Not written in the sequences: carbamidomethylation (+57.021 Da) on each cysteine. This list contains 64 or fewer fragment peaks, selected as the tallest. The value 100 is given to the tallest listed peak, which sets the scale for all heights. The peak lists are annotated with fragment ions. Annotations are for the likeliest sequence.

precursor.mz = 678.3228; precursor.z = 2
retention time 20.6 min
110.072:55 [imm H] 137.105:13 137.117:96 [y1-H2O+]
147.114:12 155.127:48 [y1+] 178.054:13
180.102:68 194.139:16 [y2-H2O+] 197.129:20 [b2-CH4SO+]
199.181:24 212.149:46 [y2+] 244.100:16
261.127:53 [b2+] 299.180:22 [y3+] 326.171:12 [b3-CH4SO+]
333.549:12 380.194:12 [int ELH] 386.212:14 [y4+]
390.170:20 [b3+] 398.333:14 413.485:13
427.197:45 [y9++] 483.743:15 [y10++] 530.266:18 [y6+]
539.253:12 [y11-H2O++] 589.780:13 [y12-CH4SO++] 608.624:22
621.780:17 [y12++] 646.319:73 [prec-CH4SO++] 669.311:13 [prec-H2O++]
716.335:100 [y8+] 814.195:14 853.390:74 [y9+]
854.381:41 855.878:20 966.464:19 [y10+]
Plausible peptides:
1) LM(+15.99)ELHGEGSSSGK(+8.01) (very high)
Formula: C48[13C]6H90N14[15N]2O22S; Calculated monoisotopic mass: 1354.6278 Da; Cleavages seen: 10 of 12; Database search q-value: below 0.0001; From protein: Small ribosomal subunit protein eS1 (RPS3A, P61247); Measured neutral mass: 1354.631 Da; Stretches of unproven order: G6-E7, G8-S9

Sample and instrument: The sample: organism: Homo sapiens; hepatitis C virus; strain: Huh7.5; material: cell lysate streptavidin pull-down; extract: biotinylated proteins, streptavidin enrichment, in-gel trypsin digest. Proteins were digested with trypsin. The peptide ions were fragmented by HCD; the mass spectrometer was Q Exactive.